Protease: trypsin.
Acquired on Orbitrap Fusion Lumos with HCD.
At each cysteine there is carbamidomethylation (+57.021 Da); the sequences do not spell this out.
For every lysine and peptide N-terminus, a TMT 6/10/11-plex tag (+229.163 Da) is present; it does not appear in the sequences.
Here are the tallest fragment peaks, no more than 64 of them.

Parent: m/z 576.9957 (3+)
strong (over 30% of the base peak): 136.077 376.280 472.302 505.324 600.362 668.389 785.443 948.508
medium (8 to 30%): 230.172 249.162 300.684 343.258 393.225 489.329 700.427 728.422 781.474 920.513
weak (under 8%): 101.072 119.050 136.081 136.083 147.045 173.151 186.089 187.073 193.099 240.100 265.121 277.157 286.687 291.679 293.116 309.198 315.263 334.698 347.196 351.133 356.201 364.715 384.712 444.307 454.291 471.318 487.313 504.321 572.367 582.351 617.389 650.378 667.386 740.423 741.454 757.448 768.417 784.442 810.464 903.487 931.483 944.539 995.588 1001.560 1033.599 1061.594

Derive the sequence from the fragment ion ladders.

The 3+ precursor ion, m/z 576.9957, has neutral mass 1727.965 Da.

From the C-terminus, the y series, with water plus one proton (19.018) as its origin:
y1 376.280: +357.262 = K(+229.16)
y2 505.324: +129.044 = E
y3 668.389: +163.065 = Y
y4 781.474: +113.085 = L/I
y5 944.539: +163.065 = Y
y6 1001.560: +57.021 = G
Delta mass, final y ion to intact peptide (MH+): 727.41 = a gap (residues unknown)

b series, reading in from the N-terminus, initial value a proton (1.007):
b1 343.258: +342.251 = L/I with the terminal +229.16
b2 472.302: +129.044 = E
b3 600.362: +128.060 = Q
b4 728.422: +128.060 = Q
b5 785.443: +57.021 = G
b6 948.508: +163.065 = Y
b7 1061.594: +113.086 = L/I
Delta mass, final b ion to full peptide (MH+ minus water): 649.37 = a gap (residues unknown)

The match is LEQQGYIYEK (calculated mass 1727.950 Da). The mass differences alone cannot distinguish L from I.

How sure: 99%
Peaks accounted for: immonium Q = 101.072, immonium Y = 136.077, internal QG = 186.089, tag ion = 230.172, internal YI-CO = 249.162, internal YE-CO = 265.121, internal YI = 277.157, internal YE = 293.116, a1 = 315.263, y3 2+ = 334.698, b1 = 343.258, y1 = 376.280, a2 = 444.307, b2-H2O = 454.291, b2 = 472.302, y2-H2O = 487.313, y2 = 505.324, a3 = 572.367, b3-H2O = 582.351, b3 = 600.362, y3-H2O = 650.378, y3 = 668.389, a4 = 700.427, b4 = 728.422, a5 = 757.448, b5-NH3 = 768.417, y4 = 781.474, b5 = 785.443, a6 = 920.513, b6-NH3 = 931.483, y5 = 944.539, b6 = 948.508, y6 = 1001.560, a7 = 1033.599, b7 = 1061.594